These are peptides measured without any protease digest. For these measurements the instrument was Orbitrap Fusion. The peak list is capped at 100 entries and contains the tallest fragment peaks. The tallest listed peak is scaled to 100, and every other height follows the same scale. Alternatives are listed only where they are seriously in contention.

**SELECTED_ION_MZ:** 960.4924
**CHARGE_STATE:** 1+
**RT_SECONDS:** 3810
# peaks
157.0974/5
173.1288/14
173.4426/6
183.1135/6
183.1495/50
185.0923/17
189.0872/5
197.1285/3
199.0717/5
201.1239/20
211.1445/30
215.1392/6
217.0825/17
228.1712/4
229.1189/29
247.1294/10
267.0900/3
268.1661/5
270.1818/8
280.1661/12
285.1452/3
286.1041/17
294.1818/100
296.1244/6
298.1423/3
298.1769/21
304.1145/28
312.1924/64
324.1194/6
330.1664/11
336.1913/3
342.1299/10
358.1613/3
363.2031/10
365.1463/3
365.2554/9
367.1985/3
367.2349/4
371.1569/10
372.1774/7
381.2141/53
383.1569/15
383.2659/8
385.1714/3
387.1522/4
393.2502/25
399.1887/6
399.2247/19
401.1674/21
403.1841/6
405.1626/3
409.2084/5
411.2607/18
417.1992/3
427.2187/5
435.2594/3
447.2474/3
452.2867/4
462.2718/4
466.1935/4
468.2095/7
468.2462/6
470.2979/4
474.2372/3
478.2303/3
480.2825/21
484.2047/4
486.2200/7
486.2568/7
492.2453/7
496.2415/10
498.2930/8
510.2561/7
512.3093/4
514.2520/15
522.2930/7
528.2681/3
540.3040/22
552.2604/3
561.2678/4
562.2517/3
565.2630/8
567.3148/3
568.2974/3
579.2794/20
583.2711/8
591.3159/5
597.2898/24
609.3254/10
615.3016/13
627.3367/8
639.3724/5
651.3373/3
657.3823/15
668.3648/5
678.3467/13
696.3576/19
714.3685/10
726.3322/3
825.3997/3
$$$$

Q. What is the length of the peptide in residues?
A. Residue count: 9.

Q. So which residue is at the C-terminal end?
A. V = valine.

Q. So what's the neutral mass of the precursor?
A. The value is 959.485 Da, the product of (m/z − 1.00728) and 1.

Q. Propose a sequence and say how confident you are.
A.
1. SESPITVEV (confidence 99%)

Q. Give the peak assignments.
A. {"a2": 189.0872, "b2": 217.0825, "y2-H2O": 229.1189, "y2": 247.1294, "b3": 304.1145, "b4-H2O": 383.1569, "b4": 401.1674, "y4": 447.2474, "a5": 486.2568, "b5-H2O": 496.2415, "b5": 514.2520, "b6-H2O": 597.2898, "b6": 615.3016, "y6-H2O": 639.3724, "y6": 657.3823, "b7-H2O": 696.3576, "b7": 714.3685, "b8-H2O": 825.3997}